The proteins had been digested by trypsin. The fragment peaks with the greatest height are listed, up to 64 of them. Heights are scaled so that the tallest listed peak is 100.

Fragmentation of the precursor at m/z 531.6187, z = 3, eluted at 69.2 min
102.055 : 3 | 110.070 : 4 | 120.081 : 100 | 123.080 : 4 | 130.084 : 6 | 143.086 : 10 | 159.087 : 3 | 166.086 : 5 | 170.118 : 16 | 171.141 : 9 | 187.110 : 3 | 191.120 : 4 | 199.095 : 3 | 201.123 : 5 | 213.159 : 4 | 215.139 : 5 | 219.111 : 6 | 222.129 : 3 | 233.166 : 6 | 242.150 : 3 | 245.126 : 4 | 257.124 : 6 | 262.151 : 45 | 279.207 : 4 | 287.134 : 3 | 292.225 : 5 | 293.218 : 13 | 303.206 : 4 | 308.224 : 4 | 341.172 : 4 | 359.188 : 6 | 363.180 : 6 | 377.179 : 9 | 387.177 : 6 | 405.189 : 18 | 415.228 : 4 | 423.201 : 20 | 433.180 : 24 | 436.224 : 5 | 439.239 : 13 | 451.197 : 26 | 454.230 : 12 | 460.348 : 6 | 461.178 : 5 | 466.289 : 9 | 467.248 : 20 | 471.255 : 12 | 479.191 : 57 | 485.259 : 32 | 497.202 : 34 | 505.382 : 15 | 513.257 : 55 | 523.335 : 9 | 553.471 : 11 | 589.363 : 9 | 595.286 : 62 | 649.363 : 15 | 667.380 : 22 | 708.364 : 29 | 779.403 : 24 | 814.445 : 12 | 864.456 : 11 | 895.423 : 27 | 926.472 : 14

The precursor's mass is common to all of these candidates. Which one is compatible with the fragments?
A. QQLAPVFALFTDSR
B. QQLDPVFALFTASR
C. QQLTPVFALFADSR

C
The b and y ions that match come to 3 for A, 2 for B and 10 for C.

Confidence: 99%
Identified fragments:
262.151	y2
377.179	y3
595.286	y5
708.364	y6
779.403	y7
926.472	y8
257.124	b2
471.255	b4
667.380	b6
814.445	b7
245.126	y2-NH3
454.230	b4-NH3
649.363	b6-H2O
120.081	F immonium